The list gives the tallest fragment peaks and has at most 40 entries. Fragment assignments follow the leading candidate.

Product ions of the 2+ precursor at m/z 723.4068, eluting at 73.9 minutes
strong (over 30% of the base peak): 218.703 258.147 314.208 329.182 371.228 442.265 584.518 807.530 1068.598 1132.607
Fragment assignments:
314.21 → b2+
1068.60 → y10-CH4SO+
1132.61 → y10+
371.23 → b3+
442.27 → b4+
258.15 → y2-NH3+
329.18 → internal K(+72.02)GA
Plausible peptides: {"LK(+72.02)GALM(+15.99)LENLQK": "40%"}

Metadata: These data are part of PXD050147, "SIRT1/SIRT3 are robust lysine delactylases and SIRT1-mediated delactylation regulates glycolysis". The sample was taken from Homo sapiens. Sample details: strain: HepG2; material: cells; health: hepatoblastoma; genotype: SIRT1 knockout; extract: lysine lactylation peptide enrichment (pan anti-Kla). Peptides were generated by digestion with trypsin. Fragmentation by HCD; spectra measured on Q Exactive HF.